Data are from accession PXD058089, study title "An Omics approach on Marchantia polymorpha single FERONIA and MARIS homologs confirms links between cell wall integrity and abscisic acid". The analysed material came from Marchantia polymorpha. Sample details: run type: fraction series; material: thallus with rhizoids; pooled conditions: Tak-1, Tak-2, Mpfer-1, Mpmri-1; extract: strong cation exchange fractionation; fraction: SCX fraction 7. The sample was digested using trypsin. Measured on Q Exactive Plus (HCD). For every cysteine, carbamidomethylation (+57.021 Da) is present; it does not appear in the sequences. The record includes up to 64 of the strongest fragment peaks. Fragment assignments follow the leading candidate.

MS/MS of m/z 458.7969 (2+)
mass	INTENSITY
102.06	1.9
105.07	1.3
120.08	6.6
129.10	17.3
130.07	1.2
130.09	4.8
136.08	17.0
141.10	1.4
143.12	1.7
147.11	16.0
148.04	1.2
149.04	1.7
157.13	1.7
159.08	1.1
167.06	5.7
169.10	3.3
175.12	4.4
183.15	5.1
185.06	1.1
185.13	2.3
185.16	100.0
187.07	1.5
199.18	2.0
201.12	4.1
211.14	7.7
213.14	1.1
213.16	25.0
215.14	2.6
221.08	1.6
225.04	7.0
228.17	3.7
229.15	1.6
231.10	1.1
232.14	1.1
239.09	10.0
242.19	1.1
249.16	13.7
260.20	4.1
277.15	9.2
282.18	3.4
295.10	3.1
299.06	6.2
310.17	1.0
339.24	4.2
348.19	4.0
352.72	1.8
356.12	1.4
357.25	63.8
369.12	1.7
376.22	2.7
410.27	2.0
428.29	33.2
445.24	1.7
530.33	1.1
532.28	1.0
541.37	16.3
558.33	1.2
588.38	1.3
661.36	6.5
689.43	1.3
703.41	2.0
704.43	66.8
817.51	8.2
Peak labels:
147.11: y1
260.20: y2
357.25: y3
428.29: y4
541.37: y5
704.43: y6
352.72: y6^2
817.51: y7
213.16: b2
376.22: b3
129.10: y1-H2O
130.09: y1-NH3
242.19: y2-H2O
339.24: y3-H2O
410.27: y4-H2O
185.16: a2
141.10: internal AP-CO
157.13: internal IA-CO
169.10: internal AP
183.15: internal PL-CO
185.13: internal IA
211.14: internal PL
249.16: internal IY-CO
277.15: internal IY
282.18: internal IAP
348.19: internal YIA
445.24: internal YIAP
136.08: Imm-Y
Candidates:
#1 VIYIAPLK	99%
Molecular formula: C46H77N9O10
Monoisotopic mass: 915.5793 Da
Share of listed intensity explained: 82%
Observed mass: 915.579 Da